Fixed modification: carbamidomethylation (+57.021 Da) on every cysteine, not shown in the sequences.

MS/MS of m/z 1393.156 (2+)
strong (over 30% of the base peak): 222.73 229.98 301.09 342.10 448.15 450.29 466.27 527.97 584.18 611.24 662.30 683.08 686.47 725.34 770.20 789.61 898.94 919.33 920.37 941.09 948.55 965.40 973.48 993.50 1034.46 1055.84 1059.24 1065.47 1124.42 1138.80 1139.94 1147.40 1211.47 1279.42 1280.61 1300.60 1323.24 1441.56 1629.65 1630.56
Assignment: ALGQDVTQEITGMYMIDEEGQITSR (confidence 90%)
PTMs: none | Calculated monoisotopic mass: 2784.2946 Da | Explained intensity: 19% | Bond coverage: 6 of 24 | Protein: Photosystem II reaction center Psb28 protein (psb28, Q112E8) | Location: 40-64 | Order not fixed by the main ion series: A1-V6, T7-T11, G12-M13, Y14-M15, E18-R25
Fragment ions:
584.18	b6+
919.33	y8+
920.37	y8+ 13C
1034.46	y9+
1147.40	y10+
1441.56	y12+
1629.65	y14+

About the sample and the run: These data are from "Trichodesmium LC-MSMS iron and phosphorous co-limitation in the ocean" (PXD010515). Species of origin: Trichodesmium erythraeum IMS101. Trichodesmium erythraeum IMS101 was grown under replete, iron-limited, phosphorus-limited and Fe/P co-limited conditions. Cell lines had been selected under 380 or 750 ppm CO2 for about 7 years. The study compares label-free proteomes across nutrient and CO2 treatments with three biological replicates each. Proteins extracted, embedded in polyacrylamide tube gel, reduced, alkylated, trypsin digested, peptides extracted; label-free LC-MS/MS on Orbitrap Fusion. Recorded for this sample: strain: IMS101. Digestion of the proteins employed trypsin. These spectra were measured on Orbitrap Fusion. Fragment masses are of low resolution, good to about 0.5 m/z.